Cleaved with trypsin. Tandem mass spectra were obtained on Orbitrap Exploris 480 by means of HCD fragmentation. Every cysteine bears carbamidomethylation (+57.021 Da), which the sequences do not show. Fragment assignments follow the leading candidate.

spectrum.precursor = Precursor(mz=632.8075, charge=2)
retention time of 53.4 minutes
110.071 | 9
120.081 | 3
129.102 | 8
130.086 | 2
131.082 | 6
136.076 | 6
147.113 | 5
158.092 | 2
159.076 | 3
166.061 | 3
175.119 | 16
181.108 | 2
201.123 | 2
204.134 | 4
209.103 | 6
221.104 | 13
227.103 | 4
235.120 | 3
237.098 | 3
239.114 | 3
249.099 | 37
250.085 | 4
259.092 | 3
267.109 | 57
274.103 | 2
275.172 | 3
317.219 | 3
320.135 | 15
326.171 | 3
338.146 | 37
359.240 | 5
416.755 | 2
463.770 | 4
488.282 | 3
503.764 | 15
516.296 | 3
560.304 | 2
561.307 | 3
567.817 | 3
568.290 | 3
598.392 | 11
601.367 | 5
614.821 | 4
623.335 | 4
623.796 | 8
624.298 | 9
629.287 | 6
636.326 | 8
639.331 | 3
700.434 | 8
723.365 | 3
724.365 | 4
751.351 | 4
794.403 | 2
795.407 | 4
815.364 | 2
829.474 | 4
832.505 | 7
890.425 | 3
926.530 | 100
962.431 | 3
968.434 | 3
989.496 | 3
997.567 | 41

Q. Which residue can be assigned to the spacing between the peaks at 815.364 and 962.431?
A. Difference 147.067, in line with phenylalanine (F) (residue mass 147.068).

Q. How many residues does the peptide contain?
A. Residues: 9.

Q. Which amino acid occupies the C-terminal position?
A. Arginine, i.e. R.

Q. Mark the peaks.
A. 120.08 (F immonium), 158.09 (y1-NH3), 175.12 (y1), 259.09 (b2), 503.76 (y7²⁺), 568.29 (y8²⁺), 623.80 (prec-H2O²⁺), 624.30 (prec-NH3²⁺), 629.29 (b5), 636.33 (y4), 751.35 (y5), 815.36 (b6), 890.43 (y6-NH3), 962.43 (b7), 989.50 (y7-NH3)

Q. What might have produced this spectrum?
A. EEVRDWFQR (99%)
Looks chimeric with: HGLM[Oxidation]TQEATLAYAGDGLK/3 at m/z 631.31, with 147.11 (y1), 317.22 (y3), 560.30 (y6), 723.37 (y7), 794.40 (y8)